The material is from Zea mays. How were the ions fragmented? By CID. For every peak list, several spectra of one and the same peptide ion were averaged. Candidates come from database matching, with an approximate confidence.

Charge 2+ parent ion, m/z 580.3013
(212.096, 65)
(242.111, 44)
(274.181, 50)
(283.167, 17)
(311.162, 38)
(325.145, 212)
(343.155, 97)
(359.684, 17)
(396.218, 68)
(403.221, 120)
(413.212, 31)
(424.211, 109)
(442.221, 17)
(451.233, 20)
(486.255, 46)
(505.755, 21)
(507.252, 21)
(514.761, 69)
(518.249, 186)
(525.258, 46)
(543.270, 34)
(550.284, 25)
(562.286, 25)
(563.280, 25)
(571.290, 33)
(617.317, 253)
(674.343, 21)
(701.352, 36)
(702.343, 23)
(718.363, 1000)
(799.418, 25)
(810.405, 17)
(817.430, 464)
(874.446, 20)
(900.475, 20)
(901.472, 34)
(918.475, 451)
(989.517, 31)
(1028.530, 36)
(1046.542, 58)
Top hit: [+42.0106]-AGATVTVDEVR
Conf.: 0.99
Mods: acetylation on the N-terminus; Formula: C48H82N14O19; Calculated monoisotopic mass: 1158.5881 Da; Protein's organism: Zea mays; Order not shown by the fragments: V10-R11
Fragment assignments: 242.11 -> b3, 274.18 -> y2, 325.15 -> b4-H2O, 343.16 -> b4, 359.68 -> y6^2+, 403.22 -> y3, 424.21 -> b5-H2O, 442.22 -> b5, 451.23 -> y8-NH3^2+, 486.26 -> y9-H2O^2+, 514.76 -> y10-H2O^2+, 518.25 -> y4, 525.26 -> b6-H2O, 543.27 -> b6, 571.29 -> parent-H2O^2+, 617.32 -> y5, 718.36 -> y6, 799.42 -> y7-H2O, 817.43 -> y7, 900.48 -> y8-H2O, 918.48 -> y8, 989.52 -> y9, 1028.53 -> y10-H2O, 1046.54 -> y10